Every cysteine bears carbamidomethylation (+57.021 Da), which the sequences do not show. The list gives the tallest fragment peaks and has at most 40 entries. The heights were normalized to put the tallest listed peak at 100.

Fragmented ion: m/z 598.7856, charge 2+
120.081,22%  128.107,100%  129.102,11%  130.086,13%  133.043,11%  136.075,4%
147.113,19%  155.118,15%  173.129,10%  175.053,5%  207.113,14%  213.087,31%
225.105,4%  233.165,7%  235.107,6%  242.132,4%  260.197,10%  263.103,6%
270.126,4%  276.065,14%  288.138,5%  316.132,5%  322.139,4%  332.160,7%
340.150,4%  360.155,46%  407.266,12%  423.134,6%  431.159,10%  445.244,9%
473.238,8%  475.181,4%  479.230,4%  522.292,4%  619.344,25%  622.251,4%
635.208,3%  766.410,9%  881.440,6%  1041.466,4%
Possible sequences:
1. [+42.0106]-LCDFPDFIK	fairly high
Mods: acetylation on the N-terminus; Elemental formula: C56H81N11O16S; Monoisotopic mass: 1195.5583 Da; Matched intensity: 79%; Bond coverage: 8 of 8; From protein: Aspartate ammonia-lyase, putative (TDE_1993, Q73L72); Protein's organism: Treponema denticola; Measured neutral mass: 1195.557 Da; Stretches of unproven order: none
Fragment ions:
120.081,22%[F immonium]  128.107,100%[a1]  129.102,11%[y1-H2O]  130.086,13%[y1-NH3]  133.043,11%[C(cam) immonium]  136.075,4%[?]
147.113,19%[y1]  155.118,15%[?]  173.129,10%[?]  175.053,5%[?]  207.113,14%[?]  213.087,31%[PD internal]
225.105,4%[?]  233.165,7%[?]  235.107,6%[DF-CO internal]  242.132,4%[?]  260.197,10%[y2]  263.103,6%[DF internal]
270.126,4%[?]  276.065,14%[CD internal]  288.138,5%[a2]  316.132,5%[b2]  322.139,4%[?]  332.160,7%[?]
340.150,4%[?]  360.155,46%[DFP internal]  407.266,12%[y3]  423.134,6%[CDF internal]  431.159,10%[b3]  445.244,9%[?]
473.238,8%[PDFI internal]  475.181,4%[DFPD internal]  479.230,4%[?]  522.292,4%[y4]  619.344,25%[y5]  622.251,4%[?]
635.208,3%[?]  766.410,9%[y6]  881.440,6%[y7]  1041.466,4%[y8]

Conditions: Sample organism: Treponema denticola ATCC 35405. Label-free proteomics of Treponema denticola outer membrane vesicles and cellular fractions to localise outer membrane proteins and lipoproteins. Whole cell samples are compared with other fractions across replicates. The sample: strain: ATCC 35405. Proteolysis: trypsin. Instrument = Q Exactive.